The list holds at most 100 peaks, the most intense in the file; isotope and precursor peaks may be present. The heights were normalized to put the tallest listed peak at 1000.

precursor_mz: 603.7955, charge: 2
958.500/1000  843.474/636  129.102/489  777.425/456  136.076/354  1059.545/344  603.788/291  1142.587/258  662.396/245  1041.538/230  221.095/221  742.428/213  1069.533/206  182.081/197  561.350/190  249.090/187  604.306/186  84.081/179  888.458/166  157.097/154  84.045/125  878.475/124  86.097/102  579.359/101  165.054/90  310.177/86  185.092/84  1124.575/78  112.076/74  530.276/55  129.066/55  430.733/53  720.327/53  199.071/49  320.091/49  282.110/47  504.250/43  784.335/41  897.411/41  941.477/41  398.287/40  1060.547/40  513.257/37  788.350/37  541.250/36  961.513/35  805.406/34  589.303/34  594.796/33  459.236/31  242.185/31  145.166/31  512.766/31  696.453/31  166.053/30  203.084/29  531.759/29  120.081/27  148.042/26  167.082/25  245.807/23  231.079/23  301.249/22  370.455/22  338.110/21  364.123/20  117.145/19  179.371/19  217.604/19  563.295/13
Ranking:
1) M[Oxidation]TDTYRLKY (almost certain)
Intensity explained: 55%; Cleavages seen: 8 of 8; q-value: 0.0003; Protein match: Ubiquitin carboxyl-terminal hydrolase 53 (USP53, Q70EK8); Observed mass: 1205.576 Da; Stretches of unproven order: none
Assignments: 84.081 is immonium K-NH3; 86.097 is immonium L/I; 136.076 is immonium Y; 182.081 is y_1; 185.092 is b_2-CH4SO; 221.095 is a_2; 231.079 is b_2-H2O; 242.185 is internal LK; 249.090 is b_2; 310.177 is y_2; 364.123 is b_3; 398.287 is internal RLK; 504.250 is b_8-H2O^2; 513.257 is b_8^2; 530.276 is y_8^2; 561.350 is y_4-H2O; 579.359 is y_4; 594.796 is parent-H2O^2; 720.327 is b_6-CH4SO; 742.428 is y_5; 784.335 is b_6; 843.474 is y_6; 897.411 is b_7; 941.477 is y_7-NH3; 958.500 is y_7; 961.513 is b_8-CH4SO; 1041.538 is y_8-H2O; 1059.545 is y_8; 1060.547 is y_8 13C

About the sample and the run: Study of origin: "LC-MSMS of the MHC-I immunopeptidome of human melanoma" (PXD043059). The sample originates from Homo sapiens. Experimental condition: extract: MHC class I immunoprecipitated peptides. The experiment did not involve protease digestion of the sample. Instrument: orbitrap.